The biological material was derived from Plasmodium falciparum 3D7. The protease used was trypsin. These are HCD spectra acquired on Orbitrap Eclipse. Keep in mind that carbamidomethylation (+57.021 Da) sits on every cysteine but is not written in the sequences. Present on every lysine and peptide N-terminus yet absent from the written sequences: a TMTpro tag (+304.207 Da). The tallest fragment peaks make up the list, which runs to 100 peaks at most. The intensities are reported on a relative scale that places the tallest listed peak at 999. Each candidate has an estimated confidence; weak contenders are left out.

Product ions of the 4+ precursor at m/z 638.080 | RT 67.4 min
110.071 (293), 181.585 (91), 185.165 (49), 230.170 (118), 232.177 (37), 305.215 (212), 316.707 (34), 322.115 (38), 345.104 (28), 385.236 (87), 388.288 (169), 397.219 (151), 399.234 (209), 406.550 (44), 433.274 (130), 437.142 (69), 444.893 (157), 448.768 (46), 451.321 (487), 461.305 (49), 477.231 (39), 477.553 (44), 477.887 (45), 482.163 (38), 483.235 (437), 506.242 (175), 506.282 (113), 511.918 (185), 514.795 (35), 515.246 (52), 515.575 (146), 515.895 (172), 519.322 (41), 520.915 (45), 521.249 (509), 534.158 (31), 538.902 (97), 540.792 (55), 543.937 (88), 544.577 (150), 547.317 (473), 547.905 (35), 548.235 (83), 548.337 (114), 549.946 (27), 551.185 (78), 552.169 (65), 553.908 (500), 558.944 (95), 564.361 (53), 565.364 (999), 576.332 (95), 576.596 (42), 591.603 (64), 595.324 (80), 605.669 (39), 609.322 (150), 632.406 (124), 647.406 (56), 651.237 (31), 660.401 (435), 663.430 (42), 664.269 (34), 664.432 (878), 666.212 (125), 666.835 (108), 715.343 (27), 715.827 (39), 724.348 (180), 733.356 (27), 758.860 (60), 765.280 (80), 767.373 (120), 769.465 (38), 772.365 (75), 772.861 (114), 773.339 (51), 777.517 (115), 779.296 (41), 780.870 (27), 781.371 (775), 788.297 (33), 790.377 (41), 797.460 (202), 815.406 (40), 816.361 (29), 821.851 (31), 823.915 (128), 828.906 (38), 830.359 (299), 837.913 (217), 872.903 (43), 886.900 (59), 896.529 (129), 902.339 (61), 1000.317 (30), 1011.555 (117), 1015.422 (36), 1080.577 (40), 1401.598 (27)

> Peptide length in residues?
The peptide is 16 residues long.

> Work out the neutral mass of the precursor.
2548.291 Da; that is (m/z − 1.00728) times 4.

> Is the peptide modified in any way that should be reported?
Yes, modified as follows: phosphorylation on S7.

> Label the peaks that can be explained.
451.32 y1
565.36 y2
664.43 y3
777.52 y4
433.27 b1
547.32 b2
660.40 b3
797.46 b4
399.23 b4 2+
896.53 b5
448.77 b5 2+
1011.56 b6
506.28 b6 2+
715.83 b9 2+
477.55 b9 3+
773.34 b10 2+
515.90 b10 3+
830.36 b11 2+
553.91 b11 3+
886.90 b12 2+
591.60 b12 3+
548.34 y2-NH3
647.41 y3-NH3
1080.58 b7-H3PO4
540.79 b7-H3PO4 2+
609.32 b8-H3PO4 2+
666.84 b9-H3PO4 2+
724.35 b10-H3PO4 2+
781.37 b11-H3PO4 2+
821.85 b11-NH3 2+
837.91 b12-H3PO4 2+
519.32 a2
632.41 a3
769.47 a4
345.10 internal DDN
482.16 internal HDDN
110.07 imm H
305.22 intact tag
477.89 b9 3+ 13C

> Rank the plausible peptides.
QNIHVDS[Phospho]HDDNLIVNK
Estimated confidence: secure

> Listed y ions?
y1, y2, y3 and y4.